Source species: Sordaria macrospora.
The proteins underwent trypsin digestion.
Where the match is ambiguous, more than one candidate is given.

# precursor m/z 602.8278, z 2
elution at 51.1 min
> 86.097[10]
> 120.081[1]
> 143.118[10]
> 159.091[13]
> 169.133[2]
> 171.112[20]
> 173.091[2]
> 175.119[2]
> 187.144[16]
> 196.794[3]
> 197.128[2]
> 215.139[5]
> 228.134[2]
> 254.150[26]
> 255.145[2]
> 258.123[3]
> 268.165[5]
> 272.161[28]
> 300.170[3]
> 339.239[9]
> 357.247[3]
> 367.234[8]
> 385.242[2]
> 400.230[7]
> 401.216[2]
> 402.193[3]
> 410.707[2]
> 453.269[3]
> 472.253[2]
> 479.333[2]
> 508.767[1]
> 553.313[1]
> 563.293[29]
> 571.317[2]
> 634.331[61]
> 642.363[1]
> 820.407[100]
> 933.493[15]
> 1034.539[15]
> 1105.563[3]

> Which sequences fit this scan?
VATLWAYQPR (prob. 99%)

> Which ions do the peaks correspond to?
820.41	y6
634.33	y5
563.29	y4
272.16	b3
254.15	b3-H2O
171.11	b2
187.14	int TL-CO
1034.54	y8
933.49	b8
159.09	imm. W
86.10	imm. L/I
143.12	a2
367.23	b4-H2O
400.23	y3
215.14	int TL
1105.56	y9
258.12	int WA
402.19	y6-NH3^2
300.17	int LW
357.25	a4
401.22	int TLW
472.25	int ATLW
255.15	y2-NH3
410.71	y6^2
175.12	y1
385.24	b4
197.13	int TL-H2O
173.09	int AT
571.32	b5
508.77	y8-H2O^2
642.36	b6
553.31	b5-H2O

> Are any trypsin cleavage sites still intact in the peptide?
The peptide contains none.

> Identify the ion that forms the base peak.
m/z 820.407 represents y6, namely the last 6 residues (WAYQPR), charge 1+.

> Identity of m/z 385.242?
The annotation at m/z 385.242 is b4, which stands for the first 4 residues (VATL), charge 1+.

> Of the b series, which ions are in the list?
b2, b3, b4, b5, b6 and b8.